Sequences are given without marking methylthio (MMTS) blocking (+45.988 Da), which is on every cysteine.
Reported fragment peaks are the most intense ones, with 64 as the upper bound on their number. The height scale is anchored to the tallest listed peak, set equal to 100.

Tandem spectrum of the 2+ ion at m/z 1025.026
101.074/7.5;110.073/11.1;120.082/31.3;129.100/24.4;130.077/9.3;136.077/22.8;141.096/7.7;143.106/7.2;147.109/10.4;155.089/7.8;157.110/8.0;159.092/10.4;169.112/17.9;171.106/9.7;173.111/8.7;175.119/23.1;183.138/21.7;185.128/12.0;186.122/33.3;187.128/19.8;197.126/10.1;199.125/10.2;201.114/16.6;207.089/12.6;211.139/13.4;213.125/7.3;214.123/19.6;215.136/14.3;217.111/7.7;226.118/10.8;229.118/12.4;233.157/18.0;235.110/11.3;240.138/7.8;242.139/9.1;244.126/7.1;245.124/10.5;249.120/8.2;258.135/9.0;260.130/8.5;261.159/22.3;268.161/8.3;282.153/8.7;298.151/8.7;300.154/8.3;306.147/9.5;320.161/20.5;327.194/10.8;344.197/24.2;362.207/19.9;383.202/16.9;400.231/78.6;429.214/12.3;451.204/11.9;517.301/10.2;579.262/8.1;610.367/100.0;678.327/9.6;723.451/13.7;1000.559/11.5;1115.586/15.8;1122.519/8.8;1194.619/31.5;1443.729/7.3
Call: IFTLMDNVDNYIPIPQR
Estimated confidence: confident
Chemical formula: C93H145N23O27S
Explained intensity: 39%
Backbone bonds with an ion: 9 of 16
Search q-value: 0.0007
Stretches of unproven order: I1-F2, L4-M5, D6-V8, N10-Y11, P13-I14, P15-Q16
Explained peaks: imm. F 120.082, imm. Y 136.077, y1-H2O 157.110, y1 175.119, b2 261.159, b3-H2O 344.197, b3 362.207, y3-NH3 383.202, y3 400.231, y5 610.367, y6 723.451, y8 1000.559, y9 1115.586, y12 1443.729

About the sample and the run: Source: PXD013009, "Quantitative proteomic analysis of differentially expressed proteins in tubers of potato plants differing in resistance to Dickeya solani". The sample was obtained from Solanum tuberosum. Sample conditions: material: tuber tissue. Digestion of the proteins employed trypsin. These spectra were measured on Q Exactive.